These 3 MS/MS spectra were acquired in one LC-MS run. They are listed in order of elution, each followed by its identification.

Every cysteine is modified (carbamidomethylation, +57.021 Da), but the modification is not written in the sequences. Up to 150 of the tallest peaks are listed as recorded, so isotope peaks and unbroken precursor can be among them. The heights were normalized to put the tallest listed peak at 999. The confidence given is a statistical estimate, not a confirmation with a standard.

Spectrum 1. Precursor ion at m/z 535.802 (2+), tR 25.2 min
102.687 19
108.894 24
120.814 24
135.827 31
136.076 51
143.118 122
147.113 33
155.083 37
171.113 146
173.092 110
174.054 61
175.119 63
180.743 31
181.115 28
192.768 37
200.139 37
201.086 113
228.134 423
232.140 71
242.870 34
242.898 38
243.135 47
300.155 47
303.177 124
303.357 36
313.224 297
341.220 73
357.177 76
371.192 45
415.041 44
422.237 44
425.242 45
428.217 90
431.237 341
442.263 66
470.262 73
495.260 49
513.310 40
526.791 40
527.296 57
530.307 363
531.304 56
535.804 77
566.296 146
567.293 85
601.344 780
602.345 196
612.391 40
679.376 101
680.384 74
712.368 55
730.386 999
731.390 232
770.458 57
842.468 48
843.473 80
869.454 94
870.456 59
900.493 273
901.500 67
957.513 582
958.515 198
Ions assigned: 175.119 -> y1, 232.140 -> y2, 303.177 -> y3, 431.237 -> y4, 530.307 -> y5, 601.344 -> y6, 730.386 -> y7, 843.473 -> y8, 422.237 -> y8^2+, 900.493 -> y9, 957.513 -> y10, 171.113 -> b2, 228.134 -> b3, 341.220 -> b4, 470.262 -> b5, 712.368 -> y7-H2O, 143.118 -> a2, 200.139 -> a3, 313.224 -> a4, 526.791 -> precursor-H2O^2+, 535.804 -> precursor^2+, 173.092 -> int EA-CO, 201.086 -> int EA, 243.135 -> int LE, 300.155 -> int GLE, 357.177 -> int GGLE, 371.192 -> int GLEA, 428.217 -> int EAVQ, 602.345 -> y6 iso1, 731.390 -> y7 iso1, 901.500 -> y9 iso1, 958.515 -> y10 iso1
Likeliest peptide: LGGLEAVQAGR (99%)
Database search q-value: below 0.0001

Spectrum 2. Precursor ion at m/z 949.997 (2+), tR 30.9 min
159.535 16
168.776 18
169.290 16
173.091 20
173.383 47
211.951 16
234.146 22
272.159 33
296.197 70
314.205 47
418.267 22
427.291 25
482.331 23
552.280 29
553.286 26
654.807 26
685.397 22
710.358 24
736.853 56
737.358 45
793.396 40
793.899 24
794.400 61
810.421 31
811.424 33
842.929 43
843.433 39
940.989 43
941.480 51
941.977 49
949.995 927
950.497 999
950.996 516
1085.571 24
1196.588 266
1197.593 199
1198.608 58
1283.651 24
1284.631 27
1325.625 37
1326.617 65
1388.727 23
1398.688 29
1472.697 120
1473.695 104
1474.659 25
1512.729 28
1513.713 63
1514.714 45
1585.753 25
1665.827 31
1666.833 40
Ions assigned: 234.146 -> y2, 418.267 -> y4, 1196.588 -> y11, 1325.625 -> y12, 1472.697 -> y13, 736.853 -> y13^2+, 793.396 -> y14^2+, 842.929 -> y15^2+, 314.205 -> b3, 427.291 -> b4, 654.807 -> y12-NH3^2+, 1666.833 -> y15-H2O, 296.197 -> b3-H2O, 685.397 -> b6-H2O, 940.989 -> precursor-H2O^2+, 949.995 -> precursor^2+, 173.091 -> int TA, 272.159 -> int ALS, 737.358 -> y13^2+ iso1, 793.899 -> y14^2+ iso1, 843.433 -> y15^2+ iso1, 950.497 -> precursor^2+ iso1, 950.996 -> precursor^2+ iso2, 1197.593 -> y11 iso1, 1473.695 -> y13 iso1
Likeliest peptide: LTVIFEPDHQTAEALSK (90%)
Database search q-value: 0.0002

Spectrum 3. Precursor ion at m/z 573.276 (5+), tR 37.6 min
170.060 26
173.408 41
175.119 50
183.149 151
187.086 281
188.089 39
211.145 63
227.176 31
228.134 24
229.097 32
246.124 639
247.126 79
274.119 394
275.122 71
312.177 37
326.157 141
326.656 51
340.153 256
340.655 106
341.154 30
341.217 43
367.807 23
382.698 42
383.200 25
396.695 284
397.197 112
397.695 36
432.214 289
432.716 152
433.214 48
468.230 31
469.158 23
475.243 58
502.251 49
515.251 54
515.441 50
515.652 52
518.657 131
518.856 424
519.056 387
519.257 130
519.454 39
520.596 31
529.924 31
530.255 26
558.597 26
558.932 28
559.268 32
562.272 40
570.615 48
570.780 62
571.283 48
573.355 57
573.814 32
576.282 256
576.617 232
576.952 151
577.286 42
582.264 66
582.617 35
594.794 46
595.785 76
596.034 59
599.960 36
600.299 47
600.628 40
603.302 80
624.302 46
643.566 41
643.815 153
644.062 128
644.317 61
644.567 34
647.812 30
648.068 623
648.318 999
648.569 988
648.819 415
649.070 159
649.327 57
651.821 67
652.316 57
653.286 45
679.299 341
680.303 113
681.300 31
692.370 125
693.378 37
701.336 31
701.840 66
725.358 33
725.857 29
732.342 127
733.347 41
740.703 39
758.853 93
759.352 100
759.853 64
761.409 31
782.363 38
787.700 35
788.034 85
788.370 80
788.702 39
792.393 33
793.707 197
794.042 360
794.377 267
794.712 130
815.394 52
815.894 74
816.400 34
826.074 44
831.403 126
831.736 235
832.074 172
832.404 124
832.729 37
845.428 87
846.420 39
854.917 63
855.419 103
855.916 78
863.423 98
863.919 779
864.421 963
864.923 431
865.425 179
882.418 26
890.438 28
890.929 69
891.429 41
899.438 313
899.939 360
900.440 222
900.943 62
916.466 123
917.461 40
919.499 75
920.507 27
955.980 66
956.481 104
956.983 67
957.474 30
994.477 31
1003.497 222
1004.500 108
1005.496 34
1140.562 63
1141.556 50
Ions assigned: 175.119 -> y1, 312.177 -> y2, 475.243 -> y3, 603.302 -> y4, 732.342 -> y5, 845.428 -> y6, 916.466 -> y7, 1003.497 -> y8, 502.251 -> y8^2+, 1140.562 -> y9, 570.780 -> y9^2+, 701.336 -> y11^2+, 758.853 -> y12^2+, 815.394 -> y13^2+, 863.919 -> y14^2+, 576.282 -> y14^3+, 899.438 -> y15^2+, 599.960 -> y15^3+, 955.980 -> y16^2+, 793.707 -> y20^3+, 831.403 -> y21^3+, 518.657 -> y22^5+, 274.119 -> b2, 562.272 -> y9-NH3^2+, 854.917 -> y14-H2O^2+, 890.438 -> y15-H2O^2+, 890.929 -> y15-NH3^2+, 246.124 -> a2, 469.158 -> int CNGH, 679.299 -> int PLCNGH, 247.126 -> a2 iso1, 275.122 -> b2 iso1, 571.283 -> y9^2+ iso1, 576.617 -> y14^3+ iso1, 576.952 -> y14^3+ iso2, 577.286 -> y14^3+ iso3, 600.299 -> y15^3+ iso1, 600.628 -> y15^3+ iso2, 680.303 -> int PLCNGH iso1, 681.300 -> int PLCNGH iso2, 733.347 -> y5 iso1, 759.352 -> y12^2+ iso1, 759.853 -> y12^2+ iso2, 794.042 -> y20^3+ iso1, 794.377 -> y20^3+ iso2, 794.712 -> y20^3+ iso3, 815.894 -> y13^2+ iso1, 816.400 -> y13^2+ iso2, 831.736 -> y21^3+ iso1, 832.074 -> y21^3+ iso2, 832.404 -> y21^3+ iso3, 855.419 -> y14-H2O^2+ iso1, 855.916 -> y14-H2O^2+ iso2, 864.421 -> y14^2+ iso1, 864.923 -> y14^2+ iso2, 865.425 -> y14^2+ iso3, 891.429 -> y15-NH3^2+ iso1, 899.939 -> y15^2+ iso1, 900.440 -> y15^2+ iso2, 900.943 -> y15^2+ iso3, 917.461 -> y7 iso1, 956.481 -> y16^2+ iso1, 956.983 -> y16^2+ iso2, 1004.500 -> y8 iso1, 1005.496 -> y8 iso2, 1141.556 -> y9 iso1
Likeliest peptide: SWPLCNGHIAPLDNFHSAIEQYHR (99%)
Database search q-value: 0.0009

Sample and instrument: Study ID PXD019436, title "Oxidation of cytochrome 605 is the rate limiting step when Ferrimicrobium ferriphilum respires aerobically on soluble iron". Sample from Ferrimicrobium acidiphilum DSM 19497. Sample conditions: strain: DSM 19497; material: cells. Proteins were digested with trypsin. Instrument and fragmentation method: Orbitrap Fusion, HCD.